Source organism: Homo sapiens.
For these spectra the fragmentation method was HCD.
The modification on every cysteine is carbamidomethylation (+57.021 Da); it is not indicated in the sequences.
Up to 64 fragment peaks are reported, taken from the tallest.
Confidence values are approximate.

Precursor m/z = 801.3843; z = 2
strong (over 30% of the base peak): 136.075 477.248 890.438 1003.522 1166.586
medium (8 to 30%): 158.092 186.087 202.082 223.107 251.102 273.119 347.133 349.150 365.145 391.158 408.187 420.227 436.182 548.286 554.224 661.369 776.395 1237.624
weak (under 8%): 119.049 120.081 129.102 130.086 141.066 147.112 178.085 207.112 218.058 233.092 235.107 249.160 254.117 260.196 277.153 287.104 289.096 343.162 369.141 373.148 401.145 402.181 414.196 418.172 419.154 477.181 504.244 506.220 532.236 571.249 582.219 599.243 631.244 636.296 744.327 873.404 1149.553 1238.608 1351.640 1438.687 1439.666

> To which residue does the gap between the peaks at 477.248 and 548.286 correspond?
A difference of 71.038 is observed; it matches alanine (A), residue mass 71.037.

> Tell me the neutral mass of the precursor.
1600.754 Da, found by subtracting 1.00728 from the m/z and multiplying the difference by 2.

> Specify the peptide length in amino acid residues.
Its length is 14 residues.

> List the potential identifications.
YSNAYLNDLAGCIK
Confidence: high, 99%

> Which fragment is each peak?
136.075 is Y immonium; 1003.522 is y9; 890.438 is y8; 1166.586 is y10; 477.248 is y4; 548.286 is y5; 436.182 is b4; 365.145 is b3; 661.369 is y6; 273.119 is int. SNA; 202.082 is int. SN; 776.395 is y7; 251.102 is b2; 349.150 is int. NAY; 223.107 is a2; 186.087 is int. NA; 408.187 is a4; 158.092 is int. NA-CO; 347.133 is b3-H2O; 1237.624 is y11; 420.227 is y3; 147.112 is y1; 260.196 is y2; 343.162 is int. LND; 419.154 is b4-NH3; 289.096 is int. AGC; 207.112 is int. AY-CO; 129.102 is y1-H2O; 599.243 is b5; 418.172 is b4-H2O; 130.086 is y1-NH3; 235.107 is int. AY; 249.160 is int. YL-CO; 414.196 is int. NDLA; 233.092 is b2-H2O; 873.404 is y8-NH3; 571.249 is a5; 218.058 is int. GC; 277.153 is int. YL; 582.219 is b5-NH3; 506.220 is int. YLND; 1438.687 is y13; 402.181 is int. LAGC; 1149.553 is y10-NH3

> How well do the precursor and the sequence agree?
With a calculated m/z of 801.3850, the error comes to -0.9 ppm.

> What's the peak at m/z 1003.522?
m/z 1003.522 is assigned as y9, that is, the last 9 residues (LNDLAGCIK), charge 1+.